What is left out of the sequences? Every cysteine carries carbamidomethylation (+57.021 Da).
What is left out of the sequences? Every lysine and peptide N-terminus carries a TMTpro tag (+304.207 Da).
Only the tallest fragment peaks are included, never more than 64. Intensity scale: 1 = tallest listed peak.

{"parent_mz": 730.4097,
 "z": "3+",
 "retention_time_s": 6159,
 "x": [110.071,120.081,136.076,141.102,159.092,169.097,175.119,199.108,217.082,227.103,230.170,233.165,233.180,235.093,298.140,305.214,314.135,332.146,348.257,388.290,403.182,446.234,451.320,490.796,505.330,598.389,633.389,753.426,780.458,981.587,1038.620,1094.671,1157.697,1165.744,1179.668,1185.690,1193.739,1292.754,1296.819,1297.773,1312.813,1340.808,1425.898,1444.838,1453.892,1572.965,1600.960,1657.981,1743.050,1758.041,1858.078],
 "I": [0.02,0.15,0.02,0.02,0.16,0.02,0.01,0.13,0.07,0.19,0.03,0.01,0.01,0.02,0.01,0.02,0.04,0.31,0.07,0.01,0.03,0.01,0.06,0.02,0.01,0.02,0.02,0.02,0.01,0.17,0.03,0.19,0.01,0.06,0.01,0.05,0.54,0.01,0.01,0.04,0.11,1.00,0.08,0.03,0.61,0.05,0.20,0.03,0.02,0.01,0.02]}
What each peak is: 235.093 -> y2, 332.146 -> y3, 403.182 -> y4, 981.587 -> b3, 1094.671 -> b4, 1193.739 -> b5, 1340.808 -> b6, 1453.892 -> b7, 1600.960 -> b8, 1858.078 -> b10, 217.082 -> y2-18, 314.135 -> y3-18, 1165.744 -> a5, 1312.813 -> a6, 1425.898 -> a7, 1572.965 -> a8, 141.102 -> internal AP-28, 169.097 -> internal AP, 199.108 -> internal PE-28, 227.103 -> internal PE, 298.140 -> internal APE, 120.081 -> Imm-F, 159.092 -> Imm-W, 305.214 -> cleaved tag
Peptide: KEDLVFIFWAPES, confident
Modifications: only the fixed ones; Explained intensity: 87%; Observed mass: 2188.207 Da; Termini: one end was not made by the enzyme

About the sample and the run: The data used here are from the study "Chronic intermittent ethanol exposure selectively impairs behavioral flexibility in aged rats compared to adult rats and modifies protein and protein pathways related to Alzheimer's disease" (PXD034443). The biological source of the sample is Rattus norvegicus. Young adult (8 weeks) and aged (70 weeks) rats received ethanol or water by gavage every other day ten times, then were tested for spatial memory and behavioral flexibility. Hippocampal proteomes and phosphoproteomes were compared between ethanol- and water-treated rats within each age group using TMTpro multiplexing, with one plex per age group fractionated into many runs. Experimental condition: material: hippocampus; time: young adult (8 weeks old at start); tmt mix: ethanol gavage and water gavage rats; fraction: 10. The digest was prepared with trypsin. Instrument for these spectra: Q Exactive HF.